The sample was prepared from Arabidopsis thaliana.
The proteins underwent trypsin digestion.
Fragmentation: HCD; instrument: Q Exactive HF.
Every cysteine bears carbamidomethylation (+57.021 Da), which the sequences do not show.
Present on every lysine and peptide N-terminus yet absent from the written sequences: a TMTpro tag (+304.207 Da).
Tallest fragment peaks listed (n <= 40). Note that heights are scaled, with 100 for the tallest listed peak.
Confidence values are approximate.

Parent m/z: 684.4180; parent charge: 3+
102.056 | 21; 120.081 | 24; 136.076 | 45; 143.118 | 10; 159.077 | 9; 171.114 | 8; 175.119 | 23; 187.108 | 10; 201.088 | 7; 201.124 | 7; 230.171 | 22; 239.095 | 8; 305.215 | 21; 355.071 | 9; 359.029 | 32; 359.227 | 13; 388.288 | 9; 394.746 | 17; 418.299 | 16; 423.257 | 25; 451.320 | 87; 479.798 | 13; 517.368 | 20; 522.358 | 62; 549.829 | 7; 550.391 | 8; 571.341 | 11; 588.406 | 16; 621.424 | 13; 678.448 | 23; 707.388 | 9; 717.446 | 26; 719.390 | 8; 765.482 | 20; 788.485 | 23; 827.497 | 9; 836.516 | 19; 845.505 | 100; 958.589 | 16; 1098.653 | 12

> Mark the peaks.
451.320 -> y1; 522.358 -> y2; 621.424 -> y3; 678.448 -> y4; 765.482 -> y5; 836.516 -> y6; 418.299 -> b1; 517.368 -> b2; 588.406 -> b3; 717.446 -> b4; 788.485 -> b5; 845.505 -> b6; 958.589 -> b7; 827.497 -> b6-H2O; 1098.653 -> b9-H2O; 143.118 -> int(VA-CO); 159.077 -> int(GT); 171.114 -> int(VA); 201.088 -> int(AE); 201.124 -> int(TV); 102.056 -> immonium E; 305.215 -> whole tag

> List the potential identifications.
1. LVAEAGIGTVASGVAK, 0.99

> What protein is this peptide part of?
Ferredoxin-dependent glutamate synthase 1, chloroplastic/mitochondrial (GLU1, Q9ZNZ7), residues 1135 to 1150 (other genes whose proteins hold it: 3).

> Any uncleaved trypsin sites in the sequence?
No, none.

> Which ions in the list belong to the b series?
b1, b2, b3, b4, b5, b6 and b7.

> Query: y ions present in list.
y1, y2, y3, y4, y5 and y6.